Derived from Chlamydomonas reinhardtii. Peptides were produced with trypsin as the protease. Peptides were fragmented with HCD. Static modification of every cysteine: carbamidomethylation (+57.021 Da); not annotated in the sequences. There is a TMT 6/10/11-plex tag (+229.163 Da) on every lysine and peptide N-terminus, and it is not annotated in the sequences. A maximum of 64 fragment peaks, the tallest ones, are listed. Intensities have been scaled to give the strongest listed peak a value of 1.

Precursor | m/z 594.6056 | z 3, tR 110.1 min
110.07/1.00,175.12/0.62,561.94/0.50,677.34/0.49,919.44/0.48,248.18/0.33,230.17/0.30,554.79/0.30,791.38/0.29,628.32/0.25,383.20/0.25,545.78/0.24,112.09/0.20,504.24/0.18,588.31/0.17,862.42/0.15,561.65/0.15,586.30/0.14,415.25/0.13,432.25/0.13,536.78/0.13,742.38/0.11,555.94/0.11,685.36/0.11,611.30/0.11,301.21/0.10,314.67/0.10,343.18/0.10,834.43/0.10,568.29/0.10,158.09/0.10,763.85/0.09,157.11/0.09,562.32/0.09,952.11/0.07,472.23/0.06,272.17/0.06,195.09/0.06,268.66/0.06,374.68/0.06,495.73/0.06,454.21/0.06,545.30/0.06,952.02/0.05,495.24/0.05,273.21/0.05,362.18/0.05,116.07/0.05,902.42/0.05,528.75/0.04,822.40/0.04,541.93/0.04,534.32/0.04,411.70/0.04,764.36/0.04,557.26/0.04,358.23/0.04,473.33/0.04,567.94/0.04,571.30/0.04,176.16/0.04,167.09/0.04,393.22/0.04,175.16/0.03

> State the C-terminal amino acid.
Residue: arginine (R).

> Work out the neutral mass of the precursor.
Computed: 1780.795 Da. Method: (m/z − 1.00728) × 3.

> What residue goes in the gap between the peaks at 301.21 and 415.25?
With a residue mass of 114.04, asparagine (N) matches the gap of 114.04.

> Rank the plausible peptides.
ANFDNAGHGGS[Phospho]GGRR, 0.99

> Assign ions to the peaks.
imm. H	110.07
imm. R-NH3	112.09
y1-H2O	157.11
y1-NH3	158.09
internal-GH-CO	167.09
y1	175.12
internal-GH	195.09
tag ion	230.17
a1	273.21
b1	301.21
y7-H3PO4++	314.67
y8-H3PO4++	383.20
y9-H3PO4++	411.70
b2	415.25
y11-H3PO4++	504.24
b8++	528.75
a3	534.32
b9++	557.26
precursor-H3PO4+++	561.94
b3	562.32
y6-H3PO4	571.30
y7-H3PO4	628.32
b4	677.34
b5	791.38
y9-H3PO4	822.40
a6	834.43
b6	862.42
b7-NH3	902.42
b7	919.44

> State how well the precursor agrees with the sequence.
The calculated m/z equals 594.6059; accordingly, the error equals -0.4 ppm.

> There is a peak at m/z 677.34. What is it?
m/z 677.34 is b4: the first 4 residues (ANFD), charge 1+.